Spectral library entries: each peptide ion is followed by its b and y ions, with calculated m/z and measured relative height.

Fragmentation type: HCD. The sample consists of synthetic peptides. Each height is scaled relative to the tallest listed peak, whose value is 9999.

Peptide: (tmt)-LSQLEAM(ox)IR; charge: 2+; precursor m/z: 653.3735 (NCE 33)
[175.119, 8100] (y1)
[288.203, 1899] (y2)
[343.254, 8100] (b1)
[430.286, 2300] (b2)
[506.276, 3999] (y4)
[558.345, 3999] (b3)
[635.318, 800] (y5)
[671.429, 3899] (b4)
[748.402, 1300] (y6)
[800.472, 9999] (b5)
[871.509, 5297] (b6)
[963.493, 4399] (y8)
[1018.544, 2800] (b7)
[1131.628, 800] (b8)

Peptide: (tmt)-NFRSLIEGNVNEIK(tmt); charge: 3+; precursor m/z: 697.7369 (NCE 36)
[324.195, 690] (b3^2)
[344.213, 690] (b1)
[367.711, 517] (b4^2)
[376.276, 9999] (y1)
[424.253, 690] (b5^2)
[480.795, 690] (b6^2)
[489.360, 5000] (y2)
[545.316, 3103] (b7^2)
[573.827, 1551] (b8^2)
[618.402, 2932] (y3)
[630.849, 8276] (b9^2)
[679.398, 517] (y10^2)
[680.383, 2932] (b10^2)
[732.445, 6552] (y4)
[734.415, 345] (b4)
[737.404, 3620] (b11^2)
[801.925, 3794] (b12^2)
[831.514, 1897] (y5)
[847.499, 690] (b5)
[858.468, 1207] (b13^2)
[945.557, 517] (y6)
[1002.578, 1551] (y7)
[1089.625, 862] (b7)
[1131.621, 862] (y8)
[1146.647, 862] (b8)
[1244.705, 517] (y9)
[1260.690, 1897] (b9)
[1359.758, 517] (b10)
[1602.844, 517] (b12)

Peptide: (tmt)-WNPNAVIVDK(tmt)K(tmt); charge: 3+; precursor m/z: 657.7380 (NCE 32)
[367.270, 9999] (y2^2)
[376.276, 1100] (y1)
[416.250, 2800] (b1)
[424.784, 1300] (y3^2)
[474.318, 1400] (y4^2)
[530.292, 3999] (b2)
[530.860, 1600] (y5^2)
[580.394, 700] (y6^2)
[615.913, 700] (y7^2)
[672.934, 500] (y8^2)
[721.461, 7699] (y9^2)
[733.534, 1300] (y2)
[741.388, 700] (b4)
[778.482, 4199] (y10^2)
[798.469, 900] (b10^2)
[812.425, 1999] (b5)
[848.561, 1899] (y3)
[911.494, 1899] (b6)
[947.629, 2500] (y4)
[1024.578, 1100] (b7)
[1060.713, 1899] (y5)
[1123.646, 400] (b8)
[1159.781, 500] (y6)
[1230.819, 300] (y7)
[1238.673, 3401] (b9)
[1344.861, 200] (y8)
[1441.914, 400] (y9)

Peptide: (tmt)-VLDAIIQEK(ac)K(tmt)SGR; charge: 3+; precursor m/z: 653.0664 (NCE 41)
[175.119, 1899] (y1)
[232.140, 600] (y2)
[319.172, 1100] (y3)
[329.239, 4899] (b1)
[338.719, 500] (y4^2)
[423.772, 2500] (y5^2)
[442.323, 1899] (b2)
[552.322, 1000] (y7^2)
[557.350, 9198] (b3)
[608.864, 1500] (y8^2)
[628.387, 9999] (b4)
[665.406, 600] (y9^2)
[676.430, 600] (y4)
[700.925, 4399] (y10^2)
[741.471, 7402] (b5)
[758.438, 1000] (y11^2)
[814.980, 4199] (y12^2)
[846.536, 800] (y5)
[854.555, 1899] (b6)
[892.040, 1500] (b12^2)
[975.578, 1400] (y6)
[982.613, 600] (b7)
[1103.637, 1800] (y7)
[1216.721, 2300] (y8)
[1400.842, 500] (y10)